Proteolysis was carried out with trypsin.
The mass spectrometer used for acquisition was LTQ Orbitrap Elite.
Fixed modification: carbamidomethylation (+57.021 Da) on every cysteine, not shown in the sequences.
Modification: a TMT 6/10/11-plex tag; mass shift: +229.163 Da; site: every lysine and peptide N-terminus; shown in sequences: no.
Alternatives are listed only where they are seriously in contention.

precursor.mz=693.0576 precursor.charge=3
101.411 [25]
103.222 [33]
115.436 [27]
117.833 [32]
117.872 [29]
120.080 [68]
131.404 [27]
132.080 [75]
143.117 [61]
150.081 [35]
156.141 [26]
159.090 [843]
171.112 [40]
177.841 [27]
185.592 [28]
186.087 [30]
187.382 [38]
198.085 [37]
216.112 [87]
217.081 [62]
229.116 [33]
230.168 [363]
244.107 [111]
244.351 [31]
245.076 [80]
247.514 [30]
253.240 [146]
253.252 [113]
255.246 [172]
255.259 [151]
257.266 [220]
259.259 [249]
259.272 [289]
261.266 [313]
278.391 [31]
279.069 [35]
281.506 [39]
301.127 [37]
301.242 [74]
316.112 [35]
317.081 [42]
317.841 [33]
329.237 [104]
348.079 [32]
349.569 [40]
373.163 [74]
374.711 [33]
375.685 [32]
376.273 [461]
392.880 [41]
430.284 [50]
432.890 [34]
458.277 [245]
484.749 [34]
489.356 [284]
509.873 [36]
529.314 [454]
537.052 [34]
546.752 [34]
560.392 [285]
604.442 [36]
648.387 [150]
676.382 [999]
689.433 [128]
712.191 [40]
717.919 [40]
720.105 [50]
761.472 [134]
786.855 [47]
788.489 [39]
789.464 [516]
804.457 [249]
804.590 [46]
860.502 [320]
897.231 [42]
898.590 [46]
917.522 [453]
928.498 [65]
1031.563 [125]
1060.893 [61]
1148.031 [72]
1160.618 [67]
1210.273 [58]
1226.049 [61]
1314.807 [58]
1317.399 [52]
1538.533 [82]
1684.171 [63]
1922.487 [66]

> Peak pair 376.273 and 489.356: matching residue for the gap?
Gap: 113.083 | Match: leucine or isoleucine (L/I) | Residue mass: 113.084

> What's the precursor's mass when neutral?
Result 2076.151 Da; calc: (m/z − 1.00728) × 3.

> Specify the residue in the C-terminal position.
Lysine, symbol K.

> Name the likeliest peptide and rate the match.
VEAFIAGWGLDEALK
Confidence in the match: confident, 99%

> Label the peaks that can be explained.
y1 = 376.273, y2 = 489.356, y3 = 560.392, y4 = 689.433, y5 = 804.457, b1 = 329.237, b2 = 458.277, b3 = 529.314, b4 = 676.382, b5 = 789.464, b6 = 860.502, b7 = 917.522, b9 = 1160.618, a1 = 301.242, a2 = 430.284, a4 = 648.387, a5 = 761.472, internal GL-CO = 143.117, internal GL = 171.112, internal GW-CO = 216.112, internal DE-CO = 217.081, internal LD = 229.116, internal GW = 244.107, internal DE = 245.076, internal GWG = 301.127, internal DEA = 316.112, F immonium = 120.080, W immonium = 159.090, whole tag = 230.168

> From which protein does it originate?
phosphoenolpyruvate mutase (MGAL_10B037203, A0A8B6HP01), residues 194 to 208.